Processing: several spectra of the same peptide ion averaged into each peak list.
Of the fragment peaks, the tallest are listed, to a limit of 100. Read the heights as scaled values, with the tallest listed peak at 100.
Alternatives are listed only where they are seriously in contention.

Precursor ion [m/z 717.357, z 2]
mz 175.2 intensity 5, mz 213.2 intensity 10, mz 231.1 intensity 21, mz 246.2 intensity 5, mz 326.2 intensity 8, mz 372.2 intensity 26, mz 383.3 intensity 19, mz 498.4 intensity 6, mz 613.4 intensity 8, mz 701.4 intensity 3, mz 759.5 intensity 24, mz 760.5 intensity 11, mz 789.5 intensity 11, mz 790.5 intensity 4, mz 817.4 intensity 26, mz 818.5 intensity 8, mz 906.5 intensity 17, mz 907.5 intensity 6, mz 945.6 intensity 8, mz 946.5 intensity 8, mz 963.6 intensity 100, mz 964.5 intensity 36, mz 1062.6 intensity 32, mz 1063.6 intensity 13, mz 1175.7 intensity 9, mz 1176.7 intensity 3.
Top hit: EELVGFFNDHVK
Posterior probability: 0.99
PTMs: none
Elemental formula: C66H96N16O20
Calculated monoisotopic mass: 1432.6987 Da
Share of listed intensity explained: 79%
Backbone bonds with an ion: 8 of 11
Residues the ladder does not order: F7-N8, V11-K12
Ions assigned: 231.1 a2; 246.2 y2; 372.2 b3; 383.3 y3; 498.4 y4; 759.5 y6; 760.5 y6 isotope; 906.5 y7; 907.5 y7 isotope; 945.6 y8-H2O; 963.6 y8; 964.5 y8 isotope; 1062.6 y9; 1063.6 y9 isotope; 1175.7 y10; 1176.7 y10 isotope

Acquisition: The sample analysed here came from Zea mays. Fragmentation method: HCD. Fragment masses are of low resolution, good to about 0.5 m/z.